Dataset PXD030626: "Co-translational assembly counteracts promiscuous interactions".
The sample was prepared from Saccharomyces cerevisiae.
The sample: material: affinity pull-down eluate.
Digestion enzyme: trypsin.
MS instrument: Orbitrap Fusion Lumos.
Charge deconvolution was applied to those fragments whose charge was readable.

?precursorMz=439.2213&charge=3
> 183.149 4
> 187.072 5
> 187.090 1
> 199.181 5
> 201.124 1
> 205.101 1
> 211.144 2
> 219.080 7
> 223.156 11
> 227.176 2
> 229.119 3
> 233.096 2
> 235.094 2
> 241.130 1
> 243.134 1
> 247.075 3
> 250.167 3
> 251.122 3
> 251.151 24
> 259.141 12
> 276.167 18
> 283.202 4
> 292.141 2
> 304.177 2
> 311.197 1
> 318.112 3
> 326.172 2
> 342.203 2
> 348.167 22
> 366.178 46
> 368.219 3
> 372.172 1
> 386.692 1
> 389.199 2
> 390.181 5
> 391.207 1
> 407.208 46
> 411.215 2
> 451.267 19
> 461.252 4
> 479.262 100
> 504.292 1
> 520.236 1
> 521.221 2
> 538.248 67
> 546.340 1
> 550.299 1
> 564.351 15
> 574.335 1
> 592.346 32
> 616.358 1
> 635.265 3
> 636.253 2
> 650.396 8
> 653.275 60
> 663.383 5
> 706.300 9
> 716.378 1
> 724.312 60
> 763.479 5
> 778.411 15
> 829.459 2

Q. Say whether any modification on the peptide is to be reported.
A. None.

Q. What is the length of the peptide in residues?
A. A total of 11 residues.

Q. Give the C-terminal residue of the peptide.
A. The residue is arginine (R).

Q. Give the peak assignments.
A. y2+ +TR 276.167, y3+ +M 407.208, y4+ +M 538.248, y5+ +D 653.275, y6+ +A 724.312, b2+ +HL 251.151, b3+ +D 366.178, b4+ +L 479.262, b5+ +I 592.346, b6+ +A 663.383, b7+ +D 778.411, y2-NH3+ 259.141, y3-H2O+ 389.199, y3-NH3+ 390.181, y4-H2O+ 520.236, y4-NH3+ 521.221, y5-H2O+ 635.265, y5-NH3+ 636.253, y6-H2O+ 706.300, b3-H2O+ 348.167, b4-H2O+ 461.252, b5-H2O+ 574.335, a2+ 223.156, a4+ 451.267, a5+ 564.351, int. AD 187.072, int. LI-CO 199.181, int. LD-CO 201.124, int. MT-CO 205.101, int. DM-CO 219.080, int. LI 227.176, int. LD 229.119, int. MT 233.096, int. DM 247.075, int. ADM 318.112, int. LDL 342.203

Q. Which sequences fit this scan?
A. HLDLIADMMTR, probability 99%

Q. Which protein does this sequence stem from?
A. DNA-directed RNA polymerase I subunit RPA190 (RPA190, P10964), residues 1581 to 1591.